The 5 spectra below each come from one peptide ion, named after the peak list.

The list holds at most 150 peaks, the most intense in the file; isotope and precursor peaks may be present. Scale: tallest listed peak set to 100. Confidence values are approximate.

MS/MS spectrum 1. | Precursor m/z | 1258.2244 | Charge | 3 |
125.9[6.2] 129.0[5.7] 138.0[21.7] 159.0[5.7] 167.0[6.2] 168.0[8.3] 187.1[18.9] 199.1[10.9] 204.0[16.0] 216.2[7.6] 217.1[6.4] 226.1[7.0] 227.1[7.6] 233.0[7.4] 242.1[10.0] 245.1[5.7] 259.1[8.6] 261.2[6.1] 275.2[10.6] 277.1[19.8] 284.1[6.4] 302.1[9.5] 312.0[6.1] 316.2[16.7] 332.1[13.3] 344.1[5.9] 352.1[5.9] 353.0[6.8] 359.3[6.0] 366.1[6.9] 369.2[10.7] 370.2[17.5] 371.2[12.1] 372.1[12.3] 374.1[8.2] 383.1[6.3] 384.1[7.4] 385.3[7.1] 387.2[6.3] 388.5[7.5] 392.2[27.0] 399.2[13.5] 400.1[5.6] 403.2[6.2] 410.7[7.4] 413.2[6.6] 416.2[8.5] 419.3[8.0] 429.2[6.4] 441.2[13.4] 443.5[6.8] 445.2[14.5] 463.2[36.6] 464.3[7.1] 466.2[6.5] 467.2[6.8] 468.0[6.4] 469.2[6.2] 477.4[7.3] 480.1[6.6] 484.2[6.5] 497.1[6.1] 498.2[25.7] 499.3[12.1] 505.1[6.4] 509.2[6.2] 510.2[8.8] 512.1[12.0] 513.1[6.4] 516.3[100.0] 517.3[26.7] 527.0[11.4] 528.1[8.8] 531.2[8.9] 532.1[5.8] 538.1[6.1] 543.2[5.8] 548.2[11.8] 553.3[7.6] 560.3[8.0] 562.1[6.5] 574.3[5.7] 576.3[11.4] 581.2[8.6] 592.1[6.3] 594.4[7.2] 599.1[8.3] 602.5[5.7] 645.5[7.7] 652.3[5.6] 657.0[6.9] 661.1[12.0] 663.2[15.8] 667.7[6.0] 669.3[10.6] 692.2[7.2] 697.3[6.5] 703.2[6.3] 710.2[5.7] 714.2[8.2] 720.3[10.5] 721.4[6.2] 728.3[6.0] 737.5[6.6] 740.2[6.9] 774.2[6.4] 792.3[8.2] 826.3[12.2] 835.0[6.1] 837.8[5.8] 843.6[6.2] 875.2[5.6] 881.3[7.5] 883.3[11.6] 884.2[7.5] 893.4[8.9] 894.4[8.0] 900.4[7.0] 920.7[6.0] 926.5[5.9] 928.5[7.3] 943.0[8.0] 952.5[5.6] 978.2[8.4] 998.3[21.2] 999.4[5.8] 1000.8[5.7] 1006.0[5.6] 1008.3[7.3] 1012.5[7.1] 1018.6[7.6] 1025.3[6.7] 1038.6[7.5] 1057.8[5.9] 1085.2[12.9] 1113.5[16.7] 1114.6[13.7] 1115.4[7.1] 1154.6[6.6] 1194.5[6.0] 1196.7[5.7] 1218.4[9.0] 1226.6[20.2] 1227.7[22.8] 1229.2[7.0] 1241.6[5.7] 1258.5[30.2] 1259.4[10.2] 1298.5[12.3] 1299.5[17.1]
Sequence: ADEM[Oxidation]LSEDVSVEPEGDQGLESLQGKDDYGFPGSQK
Match probability: 0.99
Alternatives: none found
Modifications: oxidation on M4
Annotated peaks:
* 275.2 = y2
* 138.0 = y2^2
* 419.3 = y4
* 516.3 = y5
* 720.3 = y7
* 883.3 = y8
* 998.3 = y9
* 1113.5 = y10
* 1241.6 = y11
* 1298.5 = y12
* 1085.2 = y20^2
* 1226.6 = y23^2
* 187.1 = b2
* 316.2 = b3
* 463.2 = b4
* 576.3 = b5
* 663.2 = b6
* 792.3 = b7
* 498.2 = y5-H2O
* 159.0 = a2
* 332.1 = y6^2 or b6^2
* 464.3 = b4 isotope
* 517.3 = y5 isotope
* 721.4 = y7 isotope
* 884.2 = y8 isotope
* 999.4 = y9 isotope
* 1114.6 = y10 isotope

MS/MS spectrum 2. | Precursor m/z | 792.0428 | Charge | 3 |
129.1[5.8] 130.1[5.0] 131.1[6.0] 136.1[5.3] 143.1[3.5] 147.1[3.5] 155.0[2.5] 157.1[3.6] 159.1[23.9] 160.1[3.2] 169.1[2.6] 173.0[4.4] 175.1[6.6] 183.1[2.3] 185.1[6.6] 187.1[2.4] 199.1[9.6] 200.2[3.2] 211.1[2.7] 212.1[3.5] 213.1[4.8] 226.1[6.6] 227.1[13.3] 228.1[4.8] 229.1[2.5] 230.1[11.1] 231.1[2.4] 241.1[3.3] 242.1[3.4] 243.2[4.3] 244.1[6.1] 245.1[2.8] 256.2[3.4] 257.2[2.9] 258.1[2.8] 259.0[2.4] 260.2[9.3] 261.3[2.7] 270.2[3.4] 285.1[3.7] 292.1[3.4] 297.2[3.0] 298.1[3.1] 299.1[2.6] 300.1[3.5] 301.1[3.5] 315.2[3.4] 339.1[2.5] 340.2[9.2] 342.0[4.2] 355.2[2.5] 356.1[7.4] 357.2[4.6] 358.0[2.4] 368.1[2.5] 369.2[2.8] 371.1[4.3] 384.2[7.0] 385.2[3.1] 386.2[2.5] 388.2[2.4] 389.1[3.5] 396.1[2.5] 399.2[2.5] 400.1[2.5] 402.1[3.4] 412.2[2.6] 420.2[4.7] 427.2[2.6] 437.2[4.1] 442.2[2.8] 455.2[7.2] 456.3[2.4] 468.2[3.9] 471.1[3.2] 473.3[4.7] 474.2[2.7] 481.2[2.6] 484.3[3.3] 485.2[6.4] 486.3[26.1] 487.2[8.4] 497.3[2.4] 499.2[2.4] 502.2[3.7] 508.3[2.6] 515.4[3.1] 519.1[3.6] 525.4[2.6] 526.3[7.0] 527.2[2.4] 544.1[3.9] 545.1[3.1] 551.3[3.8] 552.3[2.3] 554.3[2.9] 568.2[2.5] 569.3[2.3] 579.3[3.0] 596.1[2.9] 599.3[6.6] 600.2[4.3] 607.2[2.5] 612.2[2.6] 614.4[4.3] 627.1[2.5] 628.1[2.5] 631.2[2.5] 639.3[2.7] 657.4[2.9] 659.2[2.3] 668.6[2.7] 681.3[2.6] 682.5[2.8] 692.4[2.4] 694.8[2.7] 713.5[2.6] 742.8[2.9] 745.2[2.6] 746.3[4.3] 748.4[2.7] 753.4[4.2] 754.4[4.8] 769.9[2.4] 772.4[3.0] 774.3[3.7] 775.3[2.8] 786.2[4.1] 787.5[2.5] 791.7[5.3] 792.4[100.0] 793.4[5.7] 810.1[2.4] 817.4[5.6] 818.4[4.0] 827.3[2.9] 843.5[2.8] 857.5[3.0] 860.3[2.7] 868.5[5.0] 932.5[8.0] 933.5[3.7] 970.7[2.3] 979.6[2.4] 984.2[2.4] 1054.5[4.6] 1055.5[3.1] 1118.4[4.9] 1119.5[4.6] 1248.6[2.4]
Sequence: SAAATAALDPEEEWDAM[Oxidation]LPELK
Match probability: 0.99
Alternatives: none found
Modifications: oxidation on M17
Annotated peaks:
* 147.1 = y1
* 260.2 = y2
* 389.1 = y3
* 486.3 = y4
* 599.3 = y5
* 746.3 = y6
* 817.4 = y7
* 932.5 = y8
* 1118.4 = y9
* 753.4 = y12^2
* 230.1 = b3
* 301.1 = b4
* 402.1 = b5
* 473.3 = b6
* 657.4 = b8
* 772.4 = b9
* 129.1 = y1-H2O
* 243.2 = y2-NH3
* 384.2 = b5-H2O
* 455.2 = b6-H2O
* 526.3 = b7-H2O
* 639.3 = b8-H2O
* 754.4 = b9-H2O
* 456.3 = b6-H2O isotope
* 487.2 = y4 isotope
* 527.2 = b7-H2O isotope
* 933.5 = y8 isotope

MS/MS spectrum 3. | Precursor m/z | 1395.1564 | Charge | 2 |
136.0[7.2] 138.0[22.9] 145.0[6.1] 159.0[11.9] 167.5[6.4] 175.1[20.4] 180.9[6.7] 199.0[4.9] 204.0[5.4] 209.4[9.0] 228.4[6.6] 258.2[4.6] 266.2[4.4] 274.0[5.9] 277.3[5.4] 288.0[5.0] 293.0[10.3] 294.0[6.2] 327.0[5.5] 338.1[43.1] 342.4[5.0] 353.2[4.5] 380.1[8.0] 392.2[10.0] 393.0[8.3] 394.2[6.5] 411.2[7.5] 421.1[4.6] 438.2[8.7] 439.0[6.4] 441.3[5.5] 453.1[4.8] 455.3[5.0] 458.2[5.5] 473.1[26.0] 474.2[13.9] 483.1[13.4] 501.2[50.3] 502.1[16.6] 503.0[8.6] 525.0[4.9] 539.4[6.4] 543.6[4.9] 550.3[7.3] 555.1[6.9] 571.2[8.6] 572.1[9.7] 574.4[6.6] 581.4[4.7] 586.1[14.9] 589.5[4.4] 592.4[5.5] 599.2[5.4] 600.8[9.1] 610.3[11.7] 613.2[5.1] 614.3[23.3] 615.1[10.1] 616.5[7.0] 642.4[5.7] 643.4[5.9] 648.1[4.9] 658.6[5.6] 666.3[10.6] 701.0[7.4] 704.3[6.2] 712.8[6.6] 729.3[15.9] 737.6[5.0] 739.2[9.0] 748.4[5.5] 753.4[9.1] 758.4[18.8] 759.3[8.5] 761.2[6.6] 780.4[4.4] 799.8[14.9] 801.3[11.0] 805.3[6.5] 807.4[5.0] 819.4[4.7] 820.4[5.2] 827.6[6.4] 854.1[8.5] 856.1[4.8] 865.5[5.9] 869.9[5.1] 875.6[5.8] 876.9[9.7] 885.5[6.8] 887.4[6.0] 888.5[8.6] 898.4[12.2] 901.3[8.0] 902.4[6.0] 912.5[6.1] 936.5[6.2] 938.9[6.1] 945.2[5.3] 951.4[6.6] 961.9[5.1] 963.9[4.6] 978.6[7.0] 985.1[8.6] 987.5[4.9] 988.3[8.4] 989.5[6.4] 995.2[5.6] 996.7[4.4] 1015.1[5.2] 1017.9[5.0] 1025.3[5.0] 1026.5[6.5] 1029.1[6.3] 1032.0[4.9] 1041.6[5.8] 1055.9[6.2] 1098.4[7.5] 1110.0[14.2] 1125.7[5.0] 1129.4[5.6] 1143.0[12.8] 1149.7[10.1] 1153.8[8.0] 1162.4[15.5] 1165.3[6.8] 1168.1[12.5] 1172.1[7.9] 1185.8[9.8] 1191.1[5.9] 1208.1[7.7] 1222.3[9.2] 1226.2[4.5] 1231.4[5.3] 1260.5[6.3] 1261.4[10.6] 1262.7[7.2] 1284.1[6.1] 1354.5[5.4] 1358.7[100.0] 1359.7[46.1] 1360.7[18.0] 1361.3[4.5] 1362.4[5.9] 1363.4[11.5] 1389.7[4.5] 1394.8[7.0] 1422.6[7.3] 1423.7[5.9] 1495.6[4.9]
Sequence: [Gln->pyro-Glu]-QPEYLDATGGTLHPYQM[Oxidation]EGLNWLR picked at isotope +1
Match probability: 0.98
Alternatives: none found
Modifications: cyclisation to pyroglutamate on the N-terminus and oxidation on M17
Annotated peaks:
* 175.1 = y1
* 758.4 = y6
* 1422.6 = y11
* 338.1 = b3
* 501.2 = b4
* 614.3 = b5
* 729.3 = b6
* 901.3 = b8
* 571.2 = y4-NH3
* 483.1 = b4-H2O
* 1098.4 = b11-H2O
* 473.1 = a4
* 987.5 = a10
* 136.0 = immonium Y
* 159.0 = immonium W
* 502.1 = b4 isotope
* 615.1 = b5 isotope
* 759.3 = y6 isotope
* 1423.7 = y11 isotope

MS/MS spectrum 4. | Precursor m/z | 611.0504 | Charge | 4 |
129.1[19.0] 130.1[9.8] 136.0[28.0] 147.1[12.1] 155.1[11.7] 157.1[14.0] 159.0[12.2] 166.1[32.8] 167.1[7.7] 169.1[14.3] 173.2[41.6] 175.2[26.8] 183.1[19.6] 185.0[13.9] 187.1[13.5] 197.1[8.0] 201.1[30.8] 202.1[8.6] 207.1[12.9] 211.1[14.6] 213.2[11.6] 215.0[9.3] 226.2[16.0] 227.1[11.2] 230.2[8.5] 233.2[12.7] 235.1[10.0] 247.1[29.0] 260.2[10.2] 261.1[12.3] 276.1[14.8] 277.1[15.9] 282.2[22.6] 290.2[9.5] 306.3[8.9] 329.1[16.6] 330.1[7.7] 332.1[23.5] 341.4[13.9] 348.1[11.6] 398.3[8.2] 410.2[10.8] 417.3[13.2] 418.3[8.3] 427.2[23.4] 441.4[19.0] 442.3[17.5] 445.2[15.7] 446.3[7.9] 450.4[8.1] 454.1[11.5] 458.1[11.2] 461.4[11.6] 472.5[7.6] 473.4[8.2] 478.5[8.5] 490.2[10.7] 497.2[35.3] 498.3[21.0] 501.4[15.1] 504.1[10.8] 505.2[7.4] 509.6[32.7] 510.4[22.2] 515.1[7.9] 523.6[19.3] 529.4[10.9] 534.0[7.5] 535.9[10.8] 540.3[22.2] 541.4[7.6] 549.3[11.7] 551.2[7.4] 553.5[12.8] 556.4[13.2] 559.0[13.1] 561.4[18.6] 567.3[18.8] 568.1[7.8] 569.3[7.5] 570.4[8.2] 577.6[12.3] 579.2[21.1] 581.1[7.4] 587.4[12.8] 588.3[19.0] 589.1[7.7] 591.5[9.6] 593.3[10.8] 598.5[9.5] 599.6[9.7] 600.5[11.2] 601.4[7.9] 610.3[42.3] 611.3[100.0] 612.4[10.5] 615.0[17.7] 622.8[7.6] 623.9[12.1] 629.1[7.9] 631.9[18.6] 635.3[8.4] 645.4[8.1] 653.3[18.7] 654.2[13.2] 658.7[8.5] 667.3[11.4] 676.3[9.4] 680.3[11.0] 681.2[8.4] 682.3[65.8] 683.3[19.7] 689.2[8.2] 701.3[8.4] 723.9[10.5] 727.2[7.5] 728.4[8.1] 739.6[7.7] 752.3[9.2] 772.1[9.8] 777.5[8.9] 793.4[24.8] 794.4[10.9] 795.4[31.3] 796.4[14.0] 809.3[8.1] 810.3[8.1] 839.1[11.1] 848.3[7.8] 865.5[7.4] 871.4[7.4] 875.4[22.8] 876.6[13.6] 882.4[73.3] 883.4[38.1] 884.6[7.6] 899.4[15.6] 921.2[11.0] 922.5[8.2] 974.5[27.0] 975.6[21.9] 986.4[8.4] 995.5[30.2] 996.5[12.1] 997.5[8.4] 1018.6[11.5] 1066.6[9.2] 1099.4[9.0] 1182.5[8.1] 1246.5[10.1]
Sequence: LSFTDHPTAEM[Oxidation]EAISLAALHDR
Match probability: 0.99
Alternatives: none found
Modifications: oxidation on M11
Annotated peaks:
* 175.2 = y1
* 290.2 = y2
* 427.2 = y3
* 540.3 = y4
* 682.3 = y6
* 795.4 = y7
* 882.4 = y8
* 995.5 = y9
* 1066.6 = y10
* 598.5 = y11^2
* 201.1 = b2
* 348.1 = b3
* 701.3 = b6
* 899.4 = b8
* 1099.4 = b10
* 1246.5 = b11
* 623.9 = b11^2
* 723.9 = b13^2
* 157.1 = y1-H2O
* 410.2 = y3-NH3
* 593.3 = y5-H2O
* 173.2 = a2
* 541.4 = y4 isotope
* 796.4 = y7 isotope
* 883.4 = y8 isotope
* 996.5 = y9 isotope

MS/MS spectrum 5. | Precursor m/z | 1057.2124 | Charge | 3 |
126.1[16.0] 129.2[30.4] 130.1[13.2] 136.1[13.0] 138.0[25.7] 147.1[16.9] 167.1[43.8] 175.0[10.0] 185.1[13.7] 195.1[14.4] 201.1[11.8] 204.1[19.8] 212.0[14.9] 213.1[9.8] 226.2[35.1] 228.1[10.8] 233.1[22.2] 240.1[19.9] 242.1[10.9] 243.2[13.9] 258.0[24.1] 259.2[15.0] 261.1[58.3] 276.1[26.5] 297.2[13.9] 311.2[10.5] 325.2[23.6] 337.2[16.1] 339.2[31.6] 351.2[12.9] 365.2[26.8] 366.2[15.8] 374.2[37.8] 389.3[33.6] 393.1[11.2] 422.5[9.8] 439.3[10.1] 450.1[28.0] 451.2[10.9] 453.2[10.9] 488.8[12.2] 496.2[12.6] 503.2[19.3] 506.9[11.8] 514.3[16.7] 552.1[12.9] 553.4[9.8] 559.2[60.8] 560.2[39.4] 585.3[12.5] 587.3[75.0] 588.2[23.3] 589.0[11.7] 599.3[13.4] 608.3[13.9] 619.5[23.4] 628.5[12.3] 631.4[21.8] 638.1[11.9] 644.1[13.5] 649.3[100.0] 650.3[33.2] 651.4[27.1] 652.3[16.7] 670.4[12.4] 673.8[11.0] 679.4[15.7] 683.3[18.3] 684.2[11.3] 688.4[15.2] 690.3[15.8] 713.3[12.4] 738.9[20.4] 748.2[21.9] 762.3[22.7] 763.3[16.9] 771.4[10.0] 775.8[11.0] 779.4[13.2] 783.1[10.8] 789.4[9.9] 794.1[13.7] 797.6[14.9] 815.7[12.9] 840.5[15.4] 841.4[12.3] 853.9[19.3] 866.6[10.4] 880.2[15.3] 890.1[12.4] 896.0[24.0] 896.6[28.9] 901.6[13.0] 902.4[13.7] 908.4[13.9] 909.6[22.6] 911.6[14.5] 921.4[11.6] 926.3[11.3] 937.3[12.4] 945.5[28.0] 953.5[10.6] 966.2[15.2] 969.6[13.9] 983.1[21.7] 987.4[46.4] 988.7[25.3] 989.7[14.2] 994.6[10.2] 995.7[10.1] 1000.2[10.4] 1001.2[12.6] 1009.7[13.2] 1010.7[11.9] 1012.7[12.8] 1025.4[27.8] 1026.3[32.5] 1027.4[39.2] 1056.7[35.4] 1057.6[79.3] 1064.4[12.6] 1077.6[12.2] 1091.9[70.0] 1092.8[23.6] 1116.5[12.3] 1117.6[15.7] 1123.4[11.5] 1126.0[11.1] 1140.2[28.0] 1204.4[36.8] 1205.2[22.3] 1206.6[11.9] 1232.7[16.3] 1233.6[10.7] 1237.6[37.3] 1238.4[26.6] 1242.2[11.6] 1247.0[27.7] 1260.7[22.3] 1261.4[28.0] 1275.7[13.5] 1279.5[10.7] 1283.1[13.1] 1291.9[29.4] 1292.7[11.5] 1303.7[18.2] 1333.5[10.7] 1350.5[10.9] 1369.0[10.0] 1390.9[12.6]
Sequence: [Gln->pyro-Glu]-QPALGHPGQRPDKEPNLAYEPQLPYIEK picked at isotope +1
Match probability: 0.98
Alternatives: none found
Modifications: cyclisation to pyroglutamate on the N-terminus
Annotated peaks:
* 147.1 = y1
* 276.1 = y2
* 389.3 = y3
* 649.3 = y5
* 987.4 = y8
* 1116.5 = y9
* 902.4 = y15^2
* 393.1 = b4
* 450.1 = b5
* 587.3 = b6
* 1025.4 = b10
* 1237.6 = b12
* 945.5 = b18^2
* 1027.4 = b19^2
* 1091.9 = b20^2
* 1140.2 = b21^2
* 1204.4 = b22^2
* 1260.7 = b23^2
* 559.2 = a6 or y9^2
* 683.3 = b13^2 or y17^3
* 136.1 = immonium Y
* 451.2 = b5 isotope
* 588.2 = b6 isotope
* 650.3 = y5 isotope
* 1238.4 = b12 isotope

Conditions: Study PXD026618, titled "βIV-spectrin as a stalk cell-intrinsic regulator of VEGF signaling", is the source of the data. The analysed material came from Mus musculus. Cell lysates in-gel digested with trypsin or in-solution digested with sequential TiO2/Fe-NTA phosphopeptide enrichment (n=3 per group); nanoLC-ESI-MS/MS positive mode on Orbitrap Fusion Lumos; Mascot/Scaffold search, Progenesis label-free quantification. The sample: material: endothelial cells. Acquisition was done on Orbitrap Fusion Lumos. The fragment scans are low resolution (about ±0.5 m/z).